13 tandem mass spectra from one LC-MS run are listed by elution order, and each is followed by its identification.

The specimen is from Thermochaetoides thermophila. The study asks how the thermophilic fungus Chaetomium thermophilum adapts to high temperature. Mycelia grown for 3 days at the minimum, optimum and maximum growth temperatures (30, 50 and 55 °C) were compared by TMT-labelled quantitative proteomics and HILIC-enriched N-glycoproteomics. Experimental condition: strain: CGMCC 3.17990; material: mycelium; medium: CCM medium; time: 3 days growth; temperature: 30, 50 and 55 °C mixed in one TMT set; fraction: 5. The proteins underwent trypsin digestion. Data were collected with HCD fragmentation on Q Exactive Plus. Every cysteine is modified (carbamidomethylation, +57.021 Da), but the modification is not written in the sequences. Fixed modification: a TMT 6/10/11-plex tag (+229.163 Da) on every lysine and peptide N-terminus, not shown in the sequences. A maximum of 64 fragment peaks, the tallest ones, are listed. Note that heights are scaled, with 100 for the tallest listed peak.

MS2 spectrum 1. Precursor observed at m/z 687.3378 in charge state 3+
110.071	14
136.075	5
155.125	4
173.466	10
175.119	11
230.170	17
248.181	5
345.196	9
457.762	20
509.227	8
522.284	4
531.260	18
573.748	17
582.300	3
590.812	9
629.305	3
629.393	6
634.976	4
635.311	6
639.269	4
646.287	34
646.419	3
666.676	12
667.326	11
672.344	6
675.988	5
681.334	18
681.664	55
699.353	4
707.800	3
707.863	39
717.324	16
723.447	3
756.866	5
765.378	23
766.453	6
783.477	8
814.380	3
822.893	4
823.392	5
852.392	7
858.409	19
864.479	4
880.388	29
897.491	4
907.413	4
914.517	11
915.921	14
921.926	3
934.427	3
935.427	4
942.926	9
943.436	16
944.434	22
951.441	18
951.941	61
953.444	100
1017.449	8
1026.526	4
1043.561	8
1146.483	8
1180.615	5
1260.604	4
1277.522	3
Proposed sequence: DADDAYHEMHNKR, probability 99%
Monoisotopic mass: 2058.9947 Da; Species: Chaetomium thermophilum
Matched peaks:
110.071	14	imm. H
136.075	5	imm. Y
155.125	4	?
173.466	10	?
175.119	11	y1
230.170	17	intact tag
248.181	5	?
345.196	9	b1
457.762	20	y5^2
509.227	8	b7^2
522.284	4	y6^2
531.260	18	b3
573.748	17	b8^2
582.300	3	y7-17^2
590.812	9	y7^2
629.305	3	?
629.393	6	y3-17
634.976	4	?
635.311	6	?
639.269	4	b9^2
646.287	34	b4
646.419	3	y3
666.676	12	?
667.326	11	?
672.344	6	y8^2
675.988	5	?
681.334	18	precursor-18^3
681.664	55	precursor-17^3
699.353	4	y9-17^2
707.800	3	b10^2
707.863	39	y9^2
717.324	16	b5
723.447	3	?
756.866	5	y10-17^2
765.378	23	y10^2
766.453	6	y4-17
783.477	8	y4
814.380	3	y11-17^2
822.893	4	y11^2
823.392	5	y11^2 isotope
852.392	7	a6
858.409	19	y12^2
864.479	4	?
880.388	29	b6
897.491	4	y5-17
907.413	4	?
914.517	11	y5
915.921	14	?
921.926	3	?
934.427	3	?
935.427	4	?
942.926	9	?
943.436	16	?
944.434	22	?
951.441	18	?
951.941	61	?
953.444	100	?
1017.449	8	b7
1026.526	4	y6-17
1043.561	8	y6
1146.483	8	b8
1180.615	5	y7
1260.604	4	?
1277.522	3	b9

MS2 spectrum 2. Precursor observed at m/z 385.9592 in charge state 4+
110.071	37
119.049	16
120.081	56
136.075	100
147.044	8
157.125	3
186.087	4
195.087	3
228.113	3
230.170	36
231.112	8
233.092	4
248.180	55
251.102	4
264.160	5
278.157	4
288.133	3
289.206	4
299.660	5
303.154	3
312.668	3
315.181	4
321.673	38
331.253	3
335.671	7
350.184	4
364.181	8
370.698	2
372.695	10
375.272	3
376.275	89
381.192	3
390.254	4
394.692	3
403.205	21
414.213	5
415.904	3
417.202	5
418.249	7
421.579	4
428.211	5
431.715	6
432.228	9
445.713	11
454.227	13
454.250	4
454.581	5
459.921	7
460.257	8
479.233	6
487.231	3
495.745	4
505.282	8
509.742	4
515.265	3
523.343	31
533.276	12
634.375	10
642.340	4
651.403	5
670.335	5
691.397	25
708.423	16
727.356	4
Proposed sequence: YDSTHGQFK, probability 95%
Monoisotopic mass: 1539.8087 Da; Species: Chaetomium thermophilum
Matched peaks:
110.071	37	imm. H
119.049	16	?
120.081	56	imm. F
136.075	100	imm. Y
147.044	8	?
157.125	3	?
186.087	4	GQ internal
195.087	3	HG internal
228.113	3	?
230.170	36	intact tag
231.112	8	?
233.092	4	?
248.180	55	?
251.102	4	?
264.160	5	?
278.157	4	?
288.133	3	?
289.206	4	?
299.660	5	?
303.154	3	?
312.668	3	?
315.181	4	?
321.673	38	?
331.253	3	?
335.671	7	?
350.184	4	?
364.181	8	?
370.698	2	?
372.695	10	?
375.272	3	?
376.275	89	y1
381.192	3	?
390.254	4	?
394.692	3	?
403.205	21	?
414.213	5	?
415.904	3	?
417.202	5	b5^2
418.249	7	?
421.579	4	?
428.211	5	?
431.715	6	?
432.228	9	?
445.713	11	b6^2
454.227	13	?
454.250	4	?
454.581	5	?
459.921	7	?
460.257	8	?
479.233	6	?
487.231	3	?
495.745	4	?
505.282	8	?
509.742	4	b7^2
515.265	3	?
523.343	31	y2
533.276	12	?
634.375	10	y3-17
642.340	4	?
651.403	5	y3
670.335	5	?
691.397	25	y4-17
708.423	16	y4
727.356	4	?

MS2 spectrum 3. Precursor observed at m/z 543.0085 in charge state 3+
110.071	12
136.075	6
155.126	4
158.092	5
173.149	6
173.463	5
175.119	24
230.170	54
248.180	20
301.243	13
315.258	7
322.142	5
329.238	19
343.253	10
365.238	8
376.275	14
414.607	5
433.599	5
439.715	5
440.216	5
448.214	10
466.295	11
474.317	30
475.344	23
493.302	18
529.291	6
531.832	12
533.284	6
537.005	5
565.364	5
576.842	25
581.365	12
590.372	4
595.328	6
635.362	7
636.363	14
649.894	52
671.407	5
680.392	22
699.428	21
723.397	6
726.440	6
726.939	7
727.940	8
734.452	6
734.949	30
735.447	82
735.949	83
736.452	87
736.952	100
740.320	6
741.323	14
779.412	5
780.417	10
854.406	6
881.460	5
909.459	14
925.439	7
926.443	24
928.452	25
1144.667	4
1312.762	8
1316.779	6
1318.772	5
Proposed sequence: VHVDKDVK, probability 99%
Monoisotopic mass: 1626.0073 Da; Species: Chaetomium thermophilum
Matched peaks:
110.071	12	imm. H
136.075	6	?
155.126	4	?
158.092	5	?
173.149	6	?
173.463	5	?
175.119	24	?
230.170	54	intact tag
248.180	20	?
301.243	13	a1
315.258	7	?
322.142	5	?
329.238	19	b1
343.253	10	?
365.238	8	?
376.275	14	y1
414.607	5	?
433.599	5	y7^3
439.715	5	?
440.216	5	?
448.214	10	?
466.295	11	b2
474.317	30	y4^2
475.344	23	y2
493.302	18	?
529.291	6	?
531.832	12	y5^2
533.284	6	?
537.005	5	precursor-18^3
565.364	5	b3
576.842	25	b6^2
581.365	12	y6^2
590.372	4	y3
595.328	6	?
635.362	7	?
636.363	14	?
649.894	52	y7^2
671.407	5	?
680.392	22	b4
699.428	21	?
723.397	6	?
726.440	6	?
726.939	7	?
727.940	8	?
734.452	6	?
734.949	30	?
735.447	82	?
735.949	83	?
736.452	87	?
736.952	100	?
740.320	6	?
741.323	14	?
779.412	5	?
780.417	10	?
854.406	6	?
881.460	5	?
909.459	14	?
925.439	7	?
926.443	24	?
928.452	25	?
1144.667	4	?
1312.762	8	?
1316.779	6	?
1318.772	5	?
Another precursor seems to contribute: IYESGER (2+, m/z 541.79): y1 175.119, y4 448.214, b3 635.362, y6 740.320, b5 779.412

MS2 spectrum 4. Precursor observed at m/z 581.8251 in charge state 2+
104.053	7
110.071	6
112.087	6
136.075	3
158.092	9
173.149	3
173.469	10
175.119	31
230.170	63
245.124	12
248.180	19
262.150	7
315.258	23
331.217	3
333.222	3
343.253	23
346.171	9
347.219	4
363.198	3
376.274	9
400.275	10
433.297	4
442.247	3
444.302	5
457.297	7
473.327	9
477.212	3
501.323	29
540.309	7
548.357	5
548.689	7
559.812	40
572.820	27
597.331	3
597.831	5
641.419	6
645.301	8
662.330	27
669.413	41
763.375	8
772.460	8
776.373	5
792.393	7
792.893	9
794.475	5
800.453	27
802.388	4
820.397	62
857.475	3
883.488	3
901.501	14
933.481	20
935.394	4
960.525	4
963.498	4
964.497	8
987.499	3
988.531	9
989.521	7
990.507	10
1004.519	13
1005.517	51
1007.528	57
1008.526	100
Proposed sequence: IGTPAMTSR, probability 99%
Monoisotopic mass: 1161.6379 Da; Species: Chaetomium thermophilum
Matched peaks:
104.053	7	imm. M
110.071	6	?
112.087	6	imm. R-17
136.075	3	?
158.092	9	y1-17
173.149	3	?
173.469	10	?
175.119	31	y1
230.170	63	intact tag
245.124	12	y2-17
248.180	19	?
262.150	7	y2
315.258	23	a1
331.217	3	?
333.222	3	?
343.253	23	b1
346.171	9	y3-17
347.219	4	?
363.198	3	y3
376.274	9	?
400.275	10	b2
433.297	4	?
442.247	3	?
444.302	5	?
457.297	7	?
473.327	9	a3
477.212	3	y4-17
501.323	29	b3
540.309	7	?
548.357	5	?
548.689	7	?
559.812	40	?
572.820	27	precursor-18^2
597.331	3	?
597.831	5	?
641.419	6	a5
645.301	8	y6-17
662.330	27	y6
669.413	41	b5
763.375	8	y7
772.460	8	a6
776.373	5	?
792.393	7	?
792.893	9	?
794.475	5	?
800.453	27	b6
802.388	4	y8-18
820.397	62	y8
857.475	3	?
883.488	3	b7-18
901.501	14	b7
933.481	20	?
935.394	4	?
960.525	4	?
963.498	4	?
964.497	8	?
987.499	3	?
988.531	9	b8
989.521	7	?
990.507	10	?
1004.519	13	?
1005.517	51	?
1007.528	57	?
1008.526	100	?

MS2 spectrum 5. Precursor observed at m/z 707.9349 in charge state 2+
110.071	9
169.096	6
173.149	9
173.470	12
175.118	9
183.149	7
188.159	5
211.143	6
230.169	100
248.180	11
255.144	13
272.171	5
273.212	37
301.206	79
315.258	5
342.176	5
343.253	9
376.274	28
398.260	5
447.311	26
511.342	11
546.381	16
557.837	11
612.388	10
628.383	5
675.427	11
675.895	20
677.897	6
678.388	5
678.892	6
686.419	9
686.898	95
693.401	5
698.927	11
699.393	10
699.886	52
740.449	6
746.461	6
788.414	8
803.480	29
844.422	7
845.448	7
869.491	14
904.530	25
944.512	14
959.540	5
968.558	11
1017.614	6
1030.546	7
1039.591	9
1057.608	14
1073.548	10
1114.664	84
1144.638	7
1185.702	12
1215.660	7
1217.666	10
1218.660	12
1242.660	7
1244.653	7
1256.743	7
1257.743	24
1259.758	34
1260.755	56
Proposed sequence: APLTGAEVAK, probability 99%
Monoisotopic mass: 1413.8597 Da; Species: Chaetomium thermophilum
Matched peaks:
110.071	9	?
169.096	6	?
173.149	9	?
173.470	12	?
175.118	9	?
183.149	7	?
188.159	5	?
211.143	6	?
230.169	100	intact tag
248.180	11	?
255.144	13	?
272.171	5	?
273.212	37	a1
301.206	79	b1
315.258	5	?
342.176	5	?
343.253	9	?
376.274	28	y1
398.260	5	b2
447.311	26	y2
511.342	11	b3
546.381	16	y3
557.837	11	y9^2
612.388	10	b4
628.383	5	?
675.427	11	y4
675.895	20	?
677.897	6	?
678.388	5	?
678.892	6	?
686.419	9	?
686.898	95	?
693.401	5	?
698.927	11	precursor-18^2
699.393	10	?
699.886	52	?
740.449	6	b6
746.461	6	y5
788.414	8	?
803.480	29	y6
844.422	7	?
845.448	7	?
869.491	14	b7
904.530	25	y7
944.512	14	?
959.540	5	?
968.558	11	b8
1017.614	6	y8
1030.546	7	?
1039.591	9	b9
1057.608	14	?
1073.548	10	?
1114.664	84	y9
1144.638	7	?
1185.702	12	?
1215.660	7	?
1217.666	10	?
1218.660	12	?
1242.660	7	?
1244.653	7	?
1256.743	7	?
1257.743	24	?
1259.758	34	?
1260.755	56	?

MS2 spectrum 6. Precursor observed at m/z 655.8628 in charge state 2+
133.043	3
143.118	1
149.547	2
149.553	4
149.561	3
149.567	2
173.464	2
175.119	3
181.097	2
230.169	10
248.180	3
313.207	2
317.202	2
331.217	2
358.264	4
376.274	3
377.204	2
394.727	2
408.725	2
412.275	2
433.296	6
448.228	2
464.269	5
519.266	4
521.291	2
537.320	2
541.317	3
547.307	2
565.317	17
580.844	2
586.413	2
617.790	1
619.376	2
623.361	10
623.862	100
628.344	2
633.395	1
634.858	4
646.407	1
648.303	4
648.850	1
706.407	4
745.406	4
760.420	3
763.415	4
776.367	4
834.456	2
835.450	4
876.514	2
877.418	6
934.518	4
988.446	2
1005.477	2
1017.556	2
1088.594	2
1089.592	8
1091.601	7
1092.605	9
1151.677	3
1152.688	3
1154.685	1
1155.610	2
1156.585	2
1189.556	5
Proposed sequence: M[Oxidation]VESWGK, probability 90%
Monoisotopic mass: 1309.7106 Da; Species: Chaetomium thermophilum
Matched peaks:
133.043	3	?
143.118	1	?
149.547	2	?
149.553	4	?
149.561	3	?
149.567	2	?
173.464	2	?
175.119	3	?
181.097	2	?
230.169	10	intact tag
248.180	3	?
313.207	2	?
317.202	2	?
331.217	2	?
358.264	4	y1-18
376.274	3	y1
377.204	2	b1
394.727	2	?
408.725	2	?
412.275	2	b2-64
433.296	6	y2
448.228	2	?
464.269	5	?
519.266	4	?
521.291	2	?
537.320	2	?
541.317	3	b3-64
547.307	2	?
565.317	17	?
580.844	2	?
586.413	2	?
617.790	1	?
619.376	2	y3
623.361	10	?
623.862	100	precursor-64^2
628.344	2	?
633.395	1	?
634.858	4	?
646.407	1	?
648.303	4	?
648.850	1	?
706.407	4	y4
745.406	4	?
760.420	3	?
763.415	4	?
776.367	4	?
834.456	2	?
835.450	4	y5
876.514	2	?
877.418	6	?
934.518	4	y6
988.446	2	?
1005.477	2	?
1017.556	2	?
1088.594	2	?
1089.592	8	?
1091.601	7	?
1092.605	9	?
1151.677	3	?
1152.688	3	?
1154.685	1	?
1155.610	2	?
1156.585	2	?
1189.556	5	?

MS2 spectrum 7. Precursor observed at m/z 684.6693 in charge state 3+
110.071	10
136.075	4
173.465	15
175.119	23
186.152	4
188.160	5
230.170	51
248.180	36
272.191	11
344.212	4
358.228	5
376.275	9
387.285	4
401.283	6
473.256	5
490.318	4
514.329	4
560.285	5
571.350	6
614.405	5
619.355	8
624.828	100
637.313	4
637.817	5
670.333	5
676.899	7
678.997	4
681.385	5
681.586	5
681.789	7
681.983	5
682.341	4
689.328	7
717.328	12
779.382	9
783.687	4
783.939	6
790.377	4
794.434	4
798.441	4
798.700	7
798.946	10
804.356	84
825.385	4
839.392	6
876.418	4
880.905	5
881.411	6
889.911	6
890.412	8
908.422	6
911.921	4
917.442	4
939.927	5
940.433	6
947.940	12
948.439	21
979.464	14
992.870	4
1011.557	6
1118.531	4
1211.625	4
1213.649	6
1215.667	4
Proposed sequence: NESEDLRAECPFTVR, probability 99%
Monoisotopic mass: 2050.9945 Da; Species: Chaetomium thermophilum
Matched peaks:
110.071	10	?
136.075	4	?
173.465	15	?
175.119	23	y1
186.152	4	?
188.160	5	?
230.170	51	intact tag
248.180	36	?
272.191	11	?
344.212	4	b1
358.228	5	?
376.275	9	?
387.285	4	?
401.283	6	?
473.256	5	b2
490.318	4	?
514.329	4	?
560.285	5	b3
571.350	6	?
614.405	5	?
619.355	8	y5
624.828	100	y10^2
637.313	4	b9^2
637.817	5	b9^2 isotope
670.333	5	?
676.899	7	?
678.997	4	precursor-17^3
681.385	5	?
681.586	5	?
681.789	7	?
681.983	5	?
682.341	4	y11^2
689.328	7	b4
717.328	12	b10^2
779.382	9	y6
783.687	4	?
783.939	6	?
790.377	4	y13^2
794.434	4	?
798.441	4	?
798.700	7	?
798.946	10	?
804.356	84	b5
825.385	4	?
839.392	6	b12^2
876.418	4	?
880.905	5	b13-18^2
881.411	6	b13-18^2 isotope
889.911	6	b13^2
890.412	8	y7-18
908.422	6	y7
911.921	4	?
917.442	4	b6
939.927	5	?
940.433	6	?
947.940	12	?
948.439	21	?
979.464	14	y8
992.870	4	?
1011.557	6	?
1118.531	4	y9-17
1211.625	4	?
1213.649	6	?
1215.667	4	?

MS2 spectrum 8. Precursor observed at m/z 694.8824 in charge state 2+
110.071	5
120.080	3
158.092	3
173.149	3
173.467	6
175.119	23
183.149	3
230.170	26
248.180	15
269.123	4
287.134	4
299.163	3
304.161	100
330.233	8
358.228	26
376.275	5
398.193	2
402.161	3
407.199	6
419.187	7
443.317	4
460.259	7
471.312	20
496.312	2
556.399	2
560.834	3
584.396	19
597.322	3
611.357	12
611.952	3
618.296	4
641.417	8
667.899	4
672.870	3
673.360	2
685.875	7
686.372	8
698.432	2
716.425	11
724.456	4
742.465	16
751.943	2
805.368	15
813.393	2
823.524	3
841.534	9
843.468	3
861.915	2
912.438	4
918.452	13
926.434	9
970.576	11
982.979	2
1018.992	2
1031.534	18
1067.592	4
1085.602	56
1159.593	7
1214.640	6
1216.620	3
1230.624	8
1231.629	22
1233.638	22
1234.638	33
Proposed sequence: QLLGTVEDER, probability 99%
Monoisotopic mass: 1387.7510 Da; Species: Chaetomium thermophilum
Matched peaks:
110.071	5	?
120.080	3	?
158.092	3	y1-17
173.149	3	?
173.467	6	?
175.119	23	y1
183.149	3	?
230.170	26	intact tag
248.180	15	?
269.123	4	?
287.134	4	y2-17
299.163	3	?
304.161	100	y2
330.233	8	a1
358.228	26	b1
376.275	5	?
398.193	2	?
402.161	3	y3-17
407.199	6	?
419.187	7	y3
443.317	4	a2
460.259	7	?
471.312	20	b2
496.312	2	?
556.399	2	a3
560.834	3	?
584.396	19	b3
597.322	3	?
611.357	12	?
611.952	3	?
618.296	4	?
641.417	8	b4
667.899	4	?
672.870	3	?
673.360	2	?
685.875	7	precursor-18^2
686.372	8	precursor-17^2
698.432	2	?
716.425	11	?
724.456	4	b5-18
742.465	16	b5
751.943	2	?
805.368	15	y7
813.393	2	?
823.524	3	b6-18
841.534	9	b6
843.468	3	?
861.915	2	?
912.438	4	?
918.452	13	y8
926.434	9	?
970.576	11	b7
982.979	2	?
1018.992	2	?
1031.534	18	y9
1067.592	4	b8-18
1085.602	56	b8
1159.593	7	?
1214.640	6	b9
1216.620	3	?
1230.624	8	?
1231.629	22	?
1233.638	22	?
1234.638	33	?

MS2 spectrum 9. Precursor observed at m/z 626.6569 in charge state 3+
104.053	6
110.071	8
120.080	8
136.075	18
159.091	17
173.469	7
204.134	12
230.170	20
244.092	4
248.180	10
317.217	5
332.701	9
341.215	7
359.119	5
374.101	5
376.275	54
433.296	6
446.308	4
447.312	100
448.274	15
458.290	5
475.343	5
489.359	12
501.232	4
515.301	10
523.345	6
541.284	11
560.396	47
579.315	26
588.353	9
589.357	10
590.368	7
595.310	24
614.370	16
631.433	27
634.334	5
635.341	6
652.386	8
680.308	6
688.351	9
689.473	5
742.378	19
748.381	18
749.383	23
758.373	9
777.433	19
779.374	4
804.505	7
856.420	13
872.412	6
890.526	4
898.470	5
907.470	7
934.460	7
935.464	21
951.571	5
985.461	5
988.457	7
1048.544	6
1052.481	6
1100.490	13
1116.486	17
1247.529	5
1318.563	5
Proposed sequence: FAMYNEDM[Oxidation]AIAK, probability 90%; else FAM[Oxidation]YNEDMAIAK, probability 10%
Monoisotopic mass: 1876.9469 Da; Species: Chaetomium thermophilum
Matched peaks, taking the likeliest candidate:
104.053	6	imm. M
110.071	8	?
120.080	8	imm. F
136.075	18	imm. Y
159.091	17	?
173.469	7	?
204.134	12	?
230.170	20	intact tag
244.092	4	NE internal
248.180	10	?
317.217	5	?
332.701	9	?
341.215	7	?
359.119	5	NED internal
374.101	5	?
376.275	54	y1
433.296	6	?
446.308	4	?
447.312	100	y2
448.274	15	b2
458.290	5	?
475.343	5	?
489.359	12	?
501.232	4	?
515.301	10	?
523.345	6	?
541.284	11	?
560.396	47	y3
579.315	26	b3
588.353	9	?
589.357	10	?
590.368	7	?
595.310	24	?
614.370	16	?
631.433	27	y4
634.334	5	?
635.341	6	?
652.386	8	?
680.308	6	?
688.351	9	?
689.473	5	?
742.378	19	b4
748.381	18	?
749.383	23	?
758.373	9	?
777.433	19	?
779.374	4	?
804.505	7	?
856.420	13	b5
872.412	6	?
890.526	4	?
898.470	5	?
907.470	7	?
934.460	7	?
935.464	21	?
951.571	5	?
985.461	5	b6
988.457	7	?
1048.544	6	?
1052.481	6	?
1100.490	13	b7
1116.486	17	?
1247.529	5	b8
1318.563	5	b9
Another precursor seems to contribute: LGDVYINDAFGTAHR (3+, m/z 626.66): b3 515.301, y5 541.284, b4 614.370, y6 688.351, b5 777.433, y9 988.457

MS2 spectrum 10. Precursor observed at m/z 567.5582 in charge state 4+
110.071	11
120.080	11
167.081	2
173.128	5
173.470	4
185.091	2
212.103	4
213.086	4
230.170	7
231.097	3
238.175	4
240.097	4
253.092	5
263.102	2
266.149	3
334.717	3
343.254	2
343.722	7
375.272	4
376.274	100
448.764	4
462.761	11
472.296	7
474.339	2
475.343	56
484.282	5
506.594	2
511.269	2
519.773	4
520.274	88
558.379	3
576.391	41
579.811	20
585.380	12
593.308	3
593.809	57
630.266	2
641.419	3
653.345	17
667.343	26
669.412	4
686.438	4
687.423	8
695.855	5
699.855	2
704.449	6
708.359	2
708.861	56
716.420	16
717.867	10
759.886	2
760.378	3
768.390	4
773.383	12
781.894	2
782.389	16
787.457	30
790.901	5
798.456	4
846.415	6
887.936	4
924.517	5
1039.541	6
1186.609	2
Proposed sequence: IELMAHDFFTEQTVK, probability 99%
Monoisotopic mass: 2266.2073 Da; Species: Chaetomium thermophilum
Matched peaks:
110.071	11	imm. H
120.080	11	imm. F
167.081	2	?
173.128	5	?
173.470	4	?
185.091	2	?
212.103	4	?
213.086	4	TE-18 internal
230.170	7	intact tag
231.097	3	TE internal
238.175	4	y2^2
240.097	4	?
253.092	5	HD internal
263.102	2	DF internal
266.149	3	?
334.717	3	?
343.254	2	b1
343.722	7	y4-18^2
375.272	4	?
376.274	100	y1
448.764	4	?
462.761	11	b6^2
472.296	7	b2
474.339	2	?
475.343	56	y2
484.282	5	?
506.594	2	?
511.269	2	b7-18^2
519.773	4	?
520.274	88	b7^2
558.379	3	y3-18
576.391	41	y3
579.811	20	?
585.380	12	b3
593.308	3	?
593.809	57	b8^2
630.266	2	?
641.419	3	?
653.345	17	?
667.343	26	b9^2
669.412	4	?
686.438	4	y4-18
687.423	8	y4-17
695.855	5	?
699.855	2	?
704.449	6	y4
708.359	2	?
708.861	56	b10-18^2
716.420	16	b4
717.867	10	b10^2
759.886	2	?
760.378	3	?
768.390	4	?
773.383	12	b11-18^2
781.894	2	?
782.389	16	b11^2
787.457	30	b5
790.901	5	?
798.456	4	?
846.415	6	b12^2
887.936	4	b13-18^2
924.517	5	b6
1039.541	6	b7
1186.609	2	b8

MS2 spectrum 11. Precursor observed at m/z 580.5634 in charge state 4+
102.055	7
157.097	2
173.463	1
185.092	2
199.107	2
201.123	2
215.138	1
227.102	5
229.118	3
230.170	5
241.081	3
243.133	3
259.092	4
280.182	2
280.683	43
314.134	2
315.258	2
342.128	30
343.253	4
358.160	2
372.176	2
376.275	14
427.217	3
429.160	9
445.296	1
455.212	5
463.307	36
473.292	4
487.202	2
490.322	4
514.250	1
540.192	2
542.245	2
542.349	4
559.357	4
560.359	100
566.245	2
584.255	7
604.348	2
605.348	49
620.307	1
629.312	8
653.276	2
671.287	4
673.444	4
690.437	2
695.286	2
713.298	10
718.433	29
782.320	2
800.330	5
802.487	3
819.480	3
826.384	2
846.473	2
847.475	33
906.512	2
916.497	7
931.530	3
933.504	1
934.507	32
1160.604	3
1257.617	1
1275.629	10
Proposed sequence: IFDIESPEDLEEIPSK, probability 99%
Monoisotopic mass: 2318.2299 Da; Species: Chaetomium thermophilum
Matched peaks:
102.055	7	imm. E
157.097	2	SP-28 internal
173.463	1	?
185.092	2	SP internal
199.107	2	PE-28 internal
201.123	2	DI-28 internal
215.138	1	IE-28 internal
227.102	5	PE internal
229.118	3	DI internal
230.170	5	intact tag
241.081	3	EE-18 internal
243.133	3	IE internal
259.092	4	EE internal
280.182	2	?
280.683	43	y3^2
314.134	2	ESP internal
315.258	2	a1
342.128	30	PED internal
343.253	4	b1
358.160	2	DIE internal
372.176	2	LEE internal
376.275	14	y1
427.217	3	IESP internal
429.160	9	SPED internal
445.296	1	y2-18
455.212	5	PEDL internal
463.307	36	y2
473.292	4	?
487.202	2	EDLE internal
490.322	4	b2
514.250	1	?
540.192	2	?
542.245	2	?
542.349	4	y3-18
559.357	4	?
560.359	100	y3
566.245	2	?
584.255	7	PEDLE internal
604.348	2	?
605.348	49	b3
620.307	1	?
629.312	8	?
653.276	2	?
671.287	4	?
673.444	4	y4
690.437	2	a4
695.286	2	?
713.298	10	PEDLEE internal
718.433	29	b4
782.320	2	?
800.330	5	?
802.487	3	y5
819.480	3	a5
826.384	2	?
846.473	2	?
847.475	33	b5
906.512	2	a6
916.497	7	b6-18
931.530	3	y6
933.504	1	?
934.507	32	b6
1160.604	3	b8
1257.617	1	b9-18
1275.629	10	b9

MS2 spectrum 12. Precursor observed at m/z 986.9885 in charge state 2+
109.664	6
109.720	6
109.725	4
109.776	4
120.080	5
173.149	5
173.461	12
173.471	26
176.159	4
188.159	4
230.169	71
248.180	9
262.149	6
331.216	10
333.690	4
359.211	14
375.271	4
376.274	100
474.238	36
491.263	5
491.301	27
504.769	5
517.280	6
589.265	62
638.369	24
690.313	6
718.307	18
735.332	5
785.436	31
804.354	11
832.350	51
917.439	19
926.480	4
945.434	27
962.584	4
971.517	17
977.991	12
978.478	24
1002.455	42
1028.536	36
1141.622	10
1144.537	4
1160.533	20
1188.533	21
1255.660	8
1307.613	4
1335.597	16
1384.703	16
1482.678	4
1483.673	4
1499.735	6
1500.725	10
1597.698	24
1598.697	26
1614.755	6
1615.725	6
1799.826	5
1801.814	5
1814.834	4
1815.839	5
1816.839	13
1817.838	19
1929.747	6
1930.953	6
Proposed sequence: EDDENLGWFFDK, probability 99%
Monoisotopic mass: 1971.9620 Da; Species: Chaetomium thermophilum
Matched peaks:
109.664	6	?
109.720	6	?
109.725	4	?
109.776	4	?
120.080	5	imm. F
173.149	5	?
173.461	12	?
173.471	26	?
176.159	4	?
188.159	4	?
230.169	71	intact tag
248.180	9	?
262.149	6	?
331.216	10	a1
333.690	4	?
359.211	14	b1
375.271	4	?
376.274	100	y1
474.238	36	b2
491.263	5	?
491.301	27	y2
504.769	5	?
517.280	6	?
589.265	62	b3
638.369	24	y3
690.313	6	a4
718.307	18	b4
735.332	5	?
785.436	31	y4
804.354	11	a5
832.350	51	b5
917.439	19	a6
926.480	4	?
945.434	27	b6
962.584	4	?
971.517	17	y5
977.991	12	?
978.478	24	precursor-17^2
1002.455	42	b7
1028.536	36	y6
1141.622	10	y7
1144.537	4	?
1160.533	20	a8
1188.533	21	b8
1255.660	8	y8
1307.613	4	a9
1335.597	16	b9
1384.703	16	y9
1482.678	4	b10
1483.673	4	b10 isotope
1499.735	6	y10
1500.725	10	y10 isotope
1597.698	24	b11
1598.697	26	b11 isotope
1614.755	6	y11
1615.725	6	?
1799.826	5	?
1801.814	5	?
1814.834	4	?
1815.839	5	?
1816.839	13	?
1817.838	19	?
1929.747	6	?
1930.953	6	?

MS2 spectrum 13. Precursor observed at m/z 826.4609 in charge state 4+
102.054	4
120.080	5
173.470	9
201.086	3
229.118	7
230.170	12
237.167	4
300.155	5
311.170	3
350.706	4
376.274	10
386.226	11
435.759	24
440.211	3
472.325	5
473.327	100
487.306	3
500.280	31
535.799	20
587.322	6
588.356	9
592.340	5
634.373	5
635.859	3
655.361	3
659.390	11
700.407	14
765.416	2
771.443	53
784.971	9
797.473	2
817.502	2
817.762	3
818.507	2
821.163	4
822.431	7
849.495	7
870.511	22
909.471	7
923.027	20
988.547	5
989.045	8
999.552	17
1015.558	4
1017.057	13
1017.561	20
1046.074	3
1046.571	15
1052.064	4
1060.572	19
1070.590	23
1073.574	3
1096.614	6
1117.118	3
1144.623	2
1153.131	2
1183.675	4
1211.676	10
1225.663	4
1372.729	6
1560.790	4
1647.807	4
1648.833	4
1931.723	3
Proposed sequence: DLELAVEALSGMFEKPVNELADPK, probability 99%
Monoisotopic mass: 3301.8088 Da; Species: Chaetomium thermophilum
Matched peaks:
102.054	4	imm. E
120.080	5	imm. F
173.470	9	?
201.086	3	EA internal
229.118	7	VE internal
230.170	12	intact tag
237.167	4	y2^2
300.155	5	AVE internal
311.170	3	PVN internal
350.706	4	?
376.274	10	y1
386.226	11	?
435.759	24	?
440.211	3	PVNE internal
472.325	5	?
473.327	100	y2
487.306	3	EK internal
500.280	31	?
535.799	20	?
587.322	6	b3
588.356	9	y3
592.340	5	?
634.373	5	FEK internal
635.859	3	?
655.361	3	?
659.390	11	y4
700.407	14	b4
765.416	2	MFEK internal
771.443	53	b5
784.971	9	y10^2
797.473	2	?
817.502	2	?
817.762	3	?
818.507	2	?
821.163	4	?
822.431	7	?
849.495	7	y11^2
870.511	22	b6
909.471	7	?
923.027	20	y12^2
988.547	5	y13^2
989.045	8	y13^2 isotope
999.552	17	b7
1015.558	4	y7
1017.057	13	y14^2
1017.561	20	y14^2 isotope
1046.074	3	?
1046.571	15	b15^2
1052.064	4	y15-17^2
1060.572	19	y15^2
1070.590	23	b8
1073.574	3	?
1096.614	6	y8-18
1117.118	3	y16^2
1144.623	2	b17^2
1153.131	2	?
1183.675	4	b9
1211.676	10	y9
1225.663	4	?
1372.729	6	?
1560.790	4	?
1647.807	4	?
1648.833	4	?
1931.723	3	?